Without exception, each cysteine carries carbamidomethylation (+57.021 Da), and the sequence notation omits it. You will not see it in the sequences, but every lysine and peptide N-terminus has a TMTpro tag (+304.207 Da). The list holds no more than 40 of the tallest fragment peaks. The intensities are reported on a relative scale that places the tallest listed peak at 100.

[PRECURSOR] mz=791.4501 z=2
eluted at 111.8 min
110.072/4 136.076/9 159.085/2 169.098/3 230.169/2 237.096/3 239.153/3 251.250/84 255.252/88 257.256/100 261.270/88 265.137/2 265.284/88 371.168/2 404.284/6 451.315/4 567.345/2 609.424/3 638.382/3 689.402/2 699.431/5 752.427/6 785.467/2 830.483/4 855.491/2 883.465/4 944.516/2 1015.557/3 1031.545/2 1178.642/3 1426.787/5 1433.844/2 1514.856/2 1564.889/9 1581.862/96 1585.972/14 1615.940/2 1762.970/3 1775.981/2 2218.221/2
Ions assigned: 451.315 (y1 +K) | 699.431 (y3 +FT) | 830.483 (y4 +M) | 944.516 (y5 +N) | 1015.557 (y6 +A) | 404.284 (b1 +V) | 567.345 (b2 +Y) | 638.382 (b3 +A) | 752.427 (b4 +N) | 883.465 (b5 +M) | 136.076 (Imm-Y)
Putative IDs: {"VYANMFTK": 0.90}
Modified residues: only the fixed ones
Molecular formula: C61[13C]14H118N12[15N]4O18S
Matched intensity: 7%
Bond coverage: 6 of 7
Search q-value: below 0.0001

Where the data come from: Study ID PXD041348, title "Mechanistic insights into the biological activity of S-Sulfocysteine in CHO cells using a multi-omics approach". Sample organism: Cricetulus griseus. The protein sample was treated with trypsin for digestion. Instrument: timsTOF Pro.